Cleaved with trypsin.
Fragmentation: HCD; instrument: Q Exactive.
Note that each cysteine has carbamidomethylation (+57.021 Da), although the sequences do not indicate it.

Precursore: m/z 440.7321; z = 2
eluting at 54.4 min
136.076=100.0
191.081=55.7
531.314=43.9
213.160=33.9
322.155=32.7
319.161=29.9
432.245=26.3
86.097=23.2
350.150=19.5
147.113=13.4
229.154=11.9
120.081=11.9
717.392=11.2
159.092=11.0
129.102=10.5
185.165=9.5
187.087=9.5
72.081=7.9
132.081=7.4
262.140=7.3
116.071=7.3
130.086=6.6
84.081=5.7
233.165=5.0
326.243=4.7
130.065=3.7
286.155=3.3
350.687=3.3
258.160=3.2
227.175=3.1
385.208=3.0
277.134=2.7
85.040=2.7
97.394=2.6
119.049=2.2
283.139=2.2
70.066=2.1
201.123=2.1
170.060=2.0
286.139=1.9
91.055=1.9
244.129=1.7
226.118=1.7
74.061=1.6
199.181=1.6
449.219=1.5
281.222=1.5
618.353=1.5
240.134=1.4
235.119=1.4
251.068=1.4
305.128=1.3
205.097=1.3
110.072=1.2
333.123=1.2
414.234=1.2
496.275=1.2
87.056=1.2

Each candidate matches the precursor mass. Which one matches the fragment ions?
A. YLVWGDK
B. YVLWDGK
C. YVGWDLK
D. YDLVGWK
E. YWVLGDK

E. Matched b and y ion counts: 4 for A, 3 for B, 2 for C, 2 for D and 8 for E.

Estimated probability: 99%
Peak annotations: y1 at 147.113, y2 at 262.140, y3 at 319.161, y4 at 432.245, y5 at 531.314, y6 at 717.392, b2 at 350.150, b3 at 449.219, y1-H2O at 129.102, y1-NH3 at 130.086, y2-H2O at 244.129, y4-H2O at 414.234, y6-NH3²⁺ at 350.687, a2 at 322.155, internal VL-CO at 185.165, internal VL at 213.160, internal WV-CO at 258.160, internal LGD at 286.139, internal WV at 286.155, internal VLGD at 385.208, imm(V) at 72.081, imm(K-NH3) at 84.081, imm(L/I) at 86.097, imm(Y) at 136.076, imm(W) at 159.092